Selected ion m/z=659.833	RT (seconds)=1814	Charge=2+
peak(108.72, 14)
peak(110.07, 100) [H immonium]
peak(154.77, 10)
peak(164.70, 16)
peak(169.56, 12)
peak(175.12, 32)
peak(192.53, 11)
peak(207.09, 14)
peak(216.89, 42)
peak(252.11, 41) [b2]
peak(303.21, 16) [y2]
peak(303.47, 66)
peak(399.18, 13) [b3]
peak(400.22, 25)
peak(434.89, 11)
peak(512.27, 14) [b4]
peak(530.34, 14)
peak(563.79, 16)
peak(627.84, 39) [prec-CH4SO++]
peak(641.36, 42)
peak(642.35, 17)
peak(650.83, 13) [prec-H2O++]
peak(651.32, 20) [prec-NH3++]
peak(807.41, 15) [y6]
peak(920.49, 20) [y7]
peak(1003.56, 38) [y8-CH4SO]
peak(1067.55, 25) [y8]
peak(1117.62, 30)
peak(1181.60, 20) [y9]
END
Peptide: HNFLLM(ox)EDRK
Reliability: secure, 99%
Close rivals: none close
Monoisotopic mass: 1317.6500 Da
Explained intensity: 50%
Bond coverage: 5 of 9
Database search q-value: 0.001
Protein match: Uridine 5'-monophosphate synthase (r-l, Q01637)
Location: 311-320
Organism: Drosophila melanogaster
Neutral mass: 1317.651 Da
Stretches of unproven order: L5-D8, R9-K10

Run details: The specimen is from Drosophila melanogaster. Proteolytic enzyme: trypsin. Peptides were fragmented with HCD and the spectra were recorded on Q Exactive HF.